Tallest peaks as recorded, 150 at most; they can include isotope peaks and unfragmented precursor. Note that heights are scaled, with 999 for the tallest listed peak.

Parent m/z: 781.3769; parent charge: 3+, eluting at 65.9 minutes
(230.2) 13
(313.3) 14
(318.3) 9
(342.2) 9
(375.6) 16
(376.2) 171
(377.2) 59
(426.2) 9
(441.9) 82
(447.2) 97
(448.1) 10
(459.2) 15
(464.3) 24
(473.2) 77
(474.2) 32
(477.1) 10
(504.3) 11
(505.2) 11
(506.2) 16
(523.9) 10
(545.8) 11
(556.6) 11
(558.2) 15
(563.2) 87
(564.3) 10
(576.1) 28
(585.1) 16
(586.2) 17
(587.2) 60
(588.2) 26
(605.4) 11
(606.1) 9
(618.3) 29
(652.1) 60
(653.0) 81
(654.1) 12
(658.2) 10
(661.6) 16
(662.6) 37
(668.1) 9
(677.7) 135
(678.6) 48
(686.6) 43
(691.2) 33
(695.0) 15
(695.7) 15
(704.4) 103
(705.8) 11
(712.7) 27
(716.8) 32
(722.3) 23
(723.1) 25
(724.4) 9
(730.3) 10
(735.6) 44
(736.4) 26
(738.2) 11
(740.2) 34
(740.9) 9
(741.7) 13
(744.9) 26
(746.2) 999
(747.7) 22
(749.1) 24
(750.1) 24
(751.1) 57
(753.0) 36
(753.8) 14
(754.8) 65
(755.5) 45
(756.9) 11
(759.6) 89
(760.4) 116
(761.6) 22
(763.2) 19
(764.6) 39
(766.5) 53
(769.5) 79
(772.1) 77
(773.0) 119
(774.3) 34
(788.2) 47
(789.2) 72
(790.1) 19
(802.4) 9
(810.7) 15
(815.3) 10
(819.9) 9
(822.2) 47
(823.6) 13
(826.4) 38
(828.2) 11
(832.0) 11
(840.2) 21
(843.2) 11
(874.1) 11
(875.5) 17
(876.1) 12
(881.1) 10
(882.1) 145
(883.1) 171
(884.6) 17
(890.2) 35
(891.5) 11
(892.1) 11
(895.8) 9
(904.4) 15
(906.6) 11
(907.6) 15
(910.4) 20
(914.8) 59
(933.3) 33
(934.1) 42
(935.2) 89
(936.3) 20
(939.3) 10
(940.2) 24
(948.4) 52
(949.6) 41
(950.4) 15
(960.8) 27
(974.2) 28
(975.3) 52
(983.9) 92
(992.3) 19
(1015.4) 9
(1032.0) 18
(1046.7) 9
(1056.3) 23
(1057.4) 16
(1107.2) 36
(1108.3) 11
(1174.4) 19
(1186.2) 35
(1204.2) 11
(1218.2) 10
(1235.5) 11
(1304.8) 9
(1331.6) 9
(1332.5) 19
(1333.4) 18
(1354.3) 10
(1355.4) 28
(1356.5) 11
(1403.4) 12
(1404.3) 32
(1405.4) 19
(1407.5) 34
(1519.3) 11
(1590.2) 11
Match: [TMT6plex]-FSVC[Carbamidomethyl]VLGDQQHC[Trioxidation]DEAK[TMT6plex] (strong, 85%); else another sequence or form (very weak, 15%)
Elemental formula: C92[13C]8H158N24[15N]2O34S2 | Theoretical neutral mass: 2341.1084 Da | Error: +0.2 ppm | Matched intensity: 19% | Bonds covered: 8 of 15 | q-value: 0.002 | Protein match: Ribosomal protein (Rpl10a, Q5XJF6) | Protein positions: 63-78 | Species: Mus musculus | Order not shown by the fragments: F1-S2, C4-V5, G7-C12
Annotation:
- 376.2: y1
- 447.2: y2
- 576.1: y3
- 691.2: y4
- 1407.5: y10
- 704.4: y10++
- 760.4: y11++
- 890.2: y13++
- 464.3: b2
- 563.2: b3
- 822.2: b5
- 935.2: b6
- 826.4: b12++
- 948.4: b14++
- 983.9: b15++ or y15++
- 448.1: y2 isotope
- 564.3: b3 isotope
- 936.3: b6 isotope

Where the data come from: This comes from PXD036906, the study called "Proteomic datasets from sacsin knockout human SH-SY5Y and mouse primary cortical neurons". The sample is from Mus musculus. The peptides come from proteins digested with trypsin. Dissociation method: CID. Expect fragment mass errors of up to 0.5 m/z.